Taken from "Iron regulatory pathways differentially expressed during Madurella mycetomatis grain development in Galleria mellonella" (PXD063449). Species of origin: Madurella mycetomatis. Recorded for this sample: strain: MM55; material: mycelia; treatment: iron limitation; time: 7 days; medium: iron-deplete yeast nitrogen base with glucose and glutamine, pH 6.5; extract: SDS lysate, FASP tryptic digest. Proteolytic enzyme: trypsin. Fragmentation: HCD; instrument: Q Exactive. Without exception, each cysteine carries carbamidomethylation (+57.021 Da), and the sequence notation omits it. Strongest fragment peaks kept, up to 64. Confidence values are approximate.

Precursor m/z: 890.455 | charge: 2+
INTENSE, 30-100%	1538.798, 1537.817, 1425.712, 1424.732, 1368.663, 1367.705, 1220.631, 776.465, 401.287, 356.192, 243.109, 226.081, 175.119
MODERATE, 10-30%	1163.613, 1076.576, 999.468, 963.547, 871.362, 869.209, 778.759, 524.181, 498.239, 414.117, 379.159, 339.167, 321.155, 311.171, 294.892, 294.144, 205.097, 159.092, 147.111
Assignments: 175.119 is y1, 401.287 is y3, 776.465 is y6, 1076.576 is y9, 1163.613 is y10, 1220.631 is y11, 1367.705 is y12, 1424.732 is y13, 1537.817 is y14, 243.109 is b2, 356.192 is b3, 226.081 is b2-NH3, 339.167 is b3-NH3, 205.097 is int. GF
First choice: NQLGFGSNADFVELLR [99%]
Mods: none
Calculated monoisotopic mass: 1778.8951 Da
Matched intensity: 62%
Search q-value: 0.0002
Species: Madurella mycetomatis
Neutral mass: 1778.895 Da
Residues whose order the peaks leave open: N1-Q2, N8-D10, F11-E13